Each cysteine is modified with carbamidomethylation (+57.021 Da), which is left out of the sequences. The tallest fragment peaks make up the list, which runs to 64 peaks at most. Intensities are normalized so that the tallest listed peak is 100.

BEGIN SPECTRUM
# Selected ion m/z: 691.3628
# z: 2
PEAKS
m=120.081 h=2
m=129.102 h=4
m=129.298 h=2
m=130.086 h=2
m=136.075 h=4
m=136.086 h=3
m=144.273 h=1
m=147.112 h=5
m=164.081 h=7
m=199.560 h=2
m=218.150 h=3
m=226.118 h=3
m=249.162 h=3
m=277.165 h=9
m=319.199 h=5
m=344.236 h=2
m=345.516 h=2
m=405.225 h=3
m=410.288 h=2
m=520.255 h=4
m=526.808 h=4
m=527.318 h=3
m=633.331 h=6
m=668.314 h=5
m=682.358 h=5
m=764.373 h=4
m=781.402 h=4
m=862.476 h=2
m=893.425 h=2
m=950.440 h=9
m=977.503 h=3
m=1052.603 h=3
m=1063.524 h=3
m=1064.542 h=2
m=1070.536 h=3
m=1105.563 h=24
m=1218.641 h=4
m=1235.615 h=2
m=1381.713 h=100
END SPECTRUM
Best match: [Delta:H(2)C(2)]-HLQDLMEGLTAK
Confidence in the match: fairly confident
Bond coverage: 11 of 11 | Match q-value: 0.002 | Neutral mass: 1380.711 Da | Order taken from the database: none
Peak labels:
p	1381.713
y(10)	1105.563
b(8)	950.440
b(2)	277.165
b(1)	164.081
b(5)	633.331
y(1)	147.112
y(3)	319.199
p-H2O++	682.358
y(11)	1218.641
b(6)	764.373
b(4)	520.255
y(1)-H2O	129.102
b(3)	405.225
a(1)	136.086
b(9)	1063.524
y(9)	977.503
y(2)	218.150
y(8)	862.476
y(1)-NH3	130.086
b(11)	1235.615
b(7)	893.425

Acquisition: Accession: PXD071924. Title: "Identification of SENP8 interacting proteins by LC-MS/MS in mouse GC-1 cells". Source species: Mus musculus. Recorded for this sample: strain: GC-1 spermatogonial cell line; material: cell lysate; extract: anti-Flag immunoprecipitation, in-gel digest. The protease used was trypsin. Mass spectrometer: Orbitrap Fusion Lumos. Where isotope peaks gave a fragment's charge, it was converted to its singly charged m/z.